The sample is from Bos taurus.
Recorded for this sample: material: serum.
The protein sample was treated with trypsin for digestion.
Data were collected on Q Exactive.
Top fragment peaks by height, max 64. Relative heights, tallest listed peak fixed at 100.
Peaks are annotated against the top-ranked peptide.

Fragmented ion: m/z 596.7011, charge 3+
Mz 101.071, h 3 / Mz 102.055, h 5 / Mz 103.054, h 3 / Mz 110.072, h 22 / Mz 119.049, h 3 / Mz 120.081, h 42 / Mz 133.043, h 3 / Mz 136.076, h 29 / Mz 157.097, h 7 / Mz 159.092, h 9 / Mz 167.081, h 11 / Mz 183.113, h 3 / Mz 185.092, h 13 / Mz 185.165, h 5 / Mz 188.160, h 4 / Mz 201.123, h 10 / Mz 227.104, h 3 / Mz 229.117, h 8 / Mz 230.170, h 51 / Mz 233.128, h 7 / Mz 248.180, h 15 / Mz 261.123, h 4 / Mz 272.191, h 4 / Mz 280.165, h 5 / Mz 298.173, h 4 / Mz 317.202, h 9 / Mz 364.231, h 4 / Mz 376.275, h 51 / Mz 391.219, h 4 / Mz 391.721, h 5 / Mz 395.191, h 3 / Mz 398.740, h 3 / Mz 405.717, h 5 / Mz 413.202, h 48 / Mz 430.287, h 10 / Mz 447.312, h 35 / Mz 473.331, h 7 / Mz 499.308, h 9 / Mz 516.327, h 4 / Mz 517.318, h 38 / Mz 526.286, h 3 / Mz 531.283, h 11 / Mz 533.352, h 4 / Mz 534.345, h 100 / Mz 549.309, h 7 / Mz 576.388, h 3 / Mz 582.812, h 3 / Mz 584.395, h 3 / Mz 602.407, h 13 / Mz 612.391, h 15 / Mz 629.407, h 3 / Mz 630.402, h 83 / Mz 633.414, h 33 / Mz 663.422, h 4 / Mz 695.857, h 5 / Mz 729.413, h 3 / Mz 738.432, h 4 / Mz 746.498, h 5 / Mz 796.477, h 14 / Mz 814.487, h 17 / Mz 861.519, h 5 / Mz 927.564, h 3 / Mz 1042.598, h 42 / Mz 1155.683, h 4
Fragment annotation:
534.345 y3
630.402 b4
230.170 whole tag
376.275 y1
413.202 int PSLD
1042.598 b8
517.318 b3
447.312 y2
633.414 y4
814.487 b6
612.391 b4-H2O
796.477 b6-H2O
602.407 a4
185.092 int PS
167.081 int PS-H2O
430.287 b2
201.123 int IS
317.202 b1
499.308 b3-H2O
229.117 int LD
157.097 int PS-CO
861.519 y6
746.498 y5
1155.683 b9
183.113 int IS-H2O
526.286 int PSLDL
927.564 b7
Candidate: (+229.16)-SISLPSLDLVSAK(+229.16)
Match probability: 0.99
Chemical formula: C75[13C]8H144N16[15N]2O24; Bond coverage: 11 of 12; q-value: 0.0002; From protein: Apolipoprotein B (APOB, E1BNR0); Residues: 639-651; Protein's organism: Bos taurus; Neutral mass: 1787.081 Da